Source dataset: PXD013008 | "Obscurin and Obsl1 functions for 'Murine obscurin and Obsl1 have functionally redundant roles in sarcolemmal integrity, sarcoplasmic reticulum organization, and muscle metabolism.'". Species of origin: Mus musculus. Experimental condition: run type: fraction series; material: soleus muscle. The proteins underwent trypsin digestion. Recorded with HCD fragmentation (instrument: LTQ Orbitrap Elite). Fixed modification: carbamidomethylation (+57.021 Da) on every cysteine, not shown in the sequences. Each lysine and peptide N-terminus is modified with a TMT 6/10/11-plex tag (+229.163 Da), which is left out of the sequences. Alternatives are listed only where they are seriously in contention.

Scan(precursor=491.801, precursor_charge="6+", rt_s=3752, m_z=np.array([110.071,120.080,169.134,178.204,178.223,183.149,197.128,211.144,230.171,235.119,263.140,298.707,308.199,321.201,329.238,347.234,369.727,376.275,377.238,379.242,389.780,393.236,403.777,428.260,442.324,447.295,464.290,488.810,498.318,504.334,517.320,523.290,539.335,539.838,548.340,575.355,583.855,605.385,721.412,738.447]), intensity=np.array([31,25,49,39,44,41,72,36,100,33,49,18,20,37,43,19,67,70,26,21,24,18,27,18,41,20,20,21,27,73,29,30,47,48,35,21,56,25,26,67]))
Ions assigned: 110.071 immonium H, 169.134 internal-PV-CO, 183.149 internal-PI-CO, 197.128 internal-PV, 211.144 internal-PI, 230.171 cleaved tag, 235.119 internal-PH, 298.707 b3^2+, 308.199 internal-PIP, 321.201 y3^2+, 347.234 b4^2+, 369.727 y4^2+, 376.275 y1, 403.777 b5^2+, 447.295 b6^2+, 488.810 b7-H2O^2+, 504.334 y2, 523.290 internal-PPIQS, 539.335 b8-H2O^2+, 539.838 b8-H2O^2+ iso1, 548.340 b8^2+, 583.855 b9^2+, 721.412 y4-NH3, 738.447 y4
Leading candidate: RPIPISTTAPPIQSPLPVIPHQK
Confidence: probable, 90%
Other contenders: n/a
Mods: only the fixed ones
Matched intensity: 69%
Cleavages seen: 10 of 22
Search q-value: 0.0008
Measured neutral mass: 2944.762 Da